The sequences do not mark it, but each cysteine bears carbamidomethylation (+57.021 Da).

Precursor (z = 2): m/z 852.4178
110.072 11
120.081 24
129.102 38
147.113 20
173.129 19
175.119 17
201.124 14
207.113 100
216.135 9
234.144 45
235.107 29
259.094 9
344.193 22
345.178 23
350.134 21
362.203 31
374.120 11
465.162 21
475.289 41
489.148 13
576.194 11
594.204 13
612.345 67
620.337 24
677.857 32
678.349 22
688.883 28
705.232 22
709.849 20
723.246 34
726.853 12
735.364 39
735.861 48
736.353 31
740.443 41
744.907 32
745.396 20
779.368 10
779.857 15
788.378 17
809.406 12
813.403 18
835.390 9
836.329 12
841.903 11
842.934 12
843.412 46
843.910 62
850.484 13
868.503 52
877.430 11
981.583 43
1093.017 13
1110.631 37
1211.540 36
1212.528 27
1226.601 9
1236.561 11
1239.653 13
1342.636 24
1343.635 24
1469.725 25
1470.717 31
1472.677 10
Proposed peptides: {"SFDDEEIQKHLQSK": 0.99}
Calculated mass: 1702.8162 Da | Precursor error: +2.8 ppm | Cleavages seen: 12 of 13 | Source protein: A-kinase anchor protein 8 (AKAP8, O43823) | Taxon: Homo sapiens | Stretches of unproven order: S1-F2
Peak assignments: 110.072 = H immonium; 120.081 = F immonium; 129.102 = y1-H2O; 147.113 = y1; 207.113 = a2; 216.135 = y2-H2O; 234.144 = y2; 235.107 = b2; 259.094 = internal EE; 344.193 = y3-H2O; 345.178 = y3-NH3; 350.134 = b3; 362.203 = y3; 374.120 = internal DEE; 465.162 = b4; 475.289 = y4; 489.148 = internal DDEE; 576.194 = b5-H2O; 594.204 = b5; 612.345 = y5; 620.337 = y10 2+; 677.857 = y11 2+; 705.232 = b6-H2O; 723.246 = b6; 726.853 = b12-H2O 2+; 735.364 = y12 2+; 735.861 = y12 2+ 13C; 740.443 = y6; 779.368 = b13 2+; 836.329 = b7; 843.412 = precursor-H2O 2+; 843.910 = precursor-NH3 2+; 850.484 = y7-H2O; 868.503 = y7; 981.583 = y8; 1110.631 = y9; 1211.540 = b10-H2O; 1212.528 = b10-NH3; 1239.653 = y10; 1342.636 = b11; 1343.635 = b11 13C; 1469.725 = y12; 1470.717 = y12 13C

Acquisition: The sample material stems from Homo sapiens. Sample conditions: strain: HCC1937; material: cells; extract: HLA class I bound peptides (immunoprecipitation); method: Q Exactive. MS/MS fragmentation: HCD.